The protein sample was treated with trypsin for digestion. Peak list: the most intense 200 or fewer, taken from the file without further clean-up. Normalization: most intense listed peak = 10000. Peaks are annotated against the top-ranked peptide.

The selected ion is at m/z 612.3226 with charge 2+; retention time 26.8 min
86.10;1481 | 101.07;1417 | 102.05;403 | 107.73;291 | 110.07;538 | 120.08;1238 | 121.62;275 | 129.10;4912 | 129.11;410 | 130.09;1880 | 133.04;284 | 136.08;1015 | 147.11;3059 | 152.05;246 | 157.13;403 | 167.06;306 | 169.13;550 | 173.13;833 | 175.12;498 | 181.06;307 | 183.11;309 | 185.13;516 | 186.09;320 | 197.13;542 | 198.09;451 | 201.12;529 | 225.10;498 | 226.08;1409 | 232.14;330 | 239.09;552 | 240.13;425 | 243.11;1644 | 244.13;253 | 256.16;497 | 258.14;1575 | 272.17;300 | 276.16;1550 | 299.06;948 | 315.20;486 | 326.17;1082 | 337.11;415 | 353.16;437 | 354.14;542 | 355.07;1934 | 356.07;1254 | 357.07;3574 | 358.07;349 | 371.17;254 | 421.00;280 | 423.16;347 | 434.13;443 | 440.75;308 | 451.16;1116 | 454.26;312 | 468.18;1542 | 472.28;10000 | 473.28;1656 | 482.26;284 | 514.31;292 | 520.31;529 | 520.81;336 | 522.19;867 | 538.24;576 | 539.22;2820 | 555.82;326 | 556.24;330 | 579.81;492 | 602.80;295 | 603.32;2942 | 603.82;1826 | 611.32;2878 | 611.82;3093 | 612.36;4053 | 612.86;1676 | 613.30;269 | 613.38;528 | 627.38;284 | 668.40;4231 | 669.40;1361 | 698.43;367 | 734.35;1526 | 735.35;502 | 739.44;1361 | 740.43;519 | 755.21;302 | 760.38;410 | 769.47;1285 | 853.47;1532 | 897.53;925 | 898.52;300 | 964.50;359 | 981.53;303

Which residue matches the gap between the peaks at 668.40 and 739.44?
Observed difference: 71.04. Matching residue: alanine (A). Residue mass: 71.04.

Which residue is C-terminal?
Residue: lysine (K).

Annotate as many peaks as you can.
147.11 [y1 +K]; 276.16 [y2 +E]; 472.28 [y4 +PV]; 668.40 [y6 +PV]; 739.44 [y7 +A]; 853.47 [y8 +N]; 981.53 [y9 +Q]; 243.11 [b2 +QN]; 371.17 [b3 +Q]; 556.24 [b5 +NA]; 129.10 [y1-H2O]; 130.09 [y1-NH3]; 258.14 [y2-H2O]; 454.26 [y4-H2O]; 964.50 [y9-NH3]; 482.26 [y9-H2O(2+)]; 225.10 [b2-H2O]; 226.08 [b2-NH3]; 353.16 [b3-H2O]; 354.14 [b3-NH3]; 468.18 [b4-NH3]; 538.24 [b5-H2O]; 539.22 [b5-NH3]; 734.35 [b7-H2O]; 101.07 [a1]; 603.32 [precursor-H2O(2+)]; 169.13 [internal PV-CO]; 186.09 [internal NA]; 197.13 [internal PV]; 326.17 [internal PVE]; 102.05 [Imm-E]; 473.28 [y4 13C]; 603.82 [precursor-H2O(2+) 13C]; 669.40 [y6 13C]; 735.35 [b7-H2O 13C]

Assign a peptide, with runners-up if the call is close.
QNQNAPVPVEK (99%)

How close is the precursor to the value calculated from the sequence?
Calculation gives m/z 612.3226, hence an error of 0.0 ppm.

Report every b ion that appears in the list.
b2, b3 and b5.